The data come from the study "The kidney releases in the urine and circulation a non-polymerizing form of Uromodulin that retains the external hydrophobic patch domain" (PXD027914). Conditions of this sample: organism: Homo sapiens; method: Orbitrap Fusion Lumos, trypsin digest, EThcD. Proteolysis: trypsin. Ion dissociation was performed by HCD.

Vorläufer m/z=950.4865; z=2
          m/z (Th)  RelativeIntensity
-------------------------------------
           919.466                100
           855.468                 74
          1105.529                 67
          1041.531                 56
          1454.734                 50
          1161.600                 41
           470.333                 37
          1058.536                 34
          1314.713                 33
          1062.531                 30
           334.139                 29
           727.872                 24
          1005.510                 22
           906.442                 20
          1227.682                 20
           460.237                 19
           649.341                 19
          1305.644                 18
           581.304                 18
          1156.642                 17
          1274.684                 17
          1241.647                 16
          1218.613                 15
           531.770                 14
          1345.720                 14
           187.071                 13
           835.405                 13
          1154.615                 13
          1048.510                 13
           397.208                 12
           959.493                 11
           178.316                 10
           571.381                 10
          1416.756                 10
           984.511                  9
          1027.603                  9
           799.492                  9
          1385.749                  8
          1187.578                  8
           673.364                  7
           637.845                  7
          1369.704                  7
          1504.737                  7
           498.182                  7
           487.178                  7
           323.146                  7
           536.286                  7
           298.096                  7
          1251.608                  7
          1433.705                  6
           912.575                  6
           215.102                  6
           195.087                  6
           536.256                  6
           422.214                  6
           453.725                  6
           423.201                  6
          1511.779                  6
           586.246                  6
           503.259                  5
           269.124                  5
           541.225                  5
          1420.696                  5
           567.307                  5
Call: VDADNASAEDIDLTPLLK (very strong)
Mods: none | Chemical formula: C81H134N20O32 | Error: +5.9 ppm | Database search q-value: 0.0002 | Measured neutral mass: 1898.958 Da | Order not fixed by the main ion series: V1-D2, A3-N5, D12-L13, P15-K18
Fragment assignments:
- b2, 215.10
- y4, 470.33
- b5-NH3, 498.18
- y5, 571.38
- b6, 586.25
- y12-NH3^2+, 649.34
- y7, 799.49
- y8, 912.58
- y9, 1027.60
- y10, 1156.64
- y11, 1227.68
- y12, 1314.71
- y13, 1385.75
Likely co-fragmented peptide: GHQVNIGEAVGVIAAQSIGEPGTQLTM[+15.9949]R, charge 3, m/z 950.49; its peaks: b2 195.09, b3 323.15, b4 422.21, y3 423.20, b5 536.26, y4 536.29, b8 835.41, b9 906.44, y8 919.47, b10 1005.51, y9 1048.51, b11 1062.53, y10 1105.53, b12 1161.60, y11 1218.61, b13 1274.68, y12 1305.64, b14 1345.72, b15 1416.76, y13 1433.71, y14 1504.74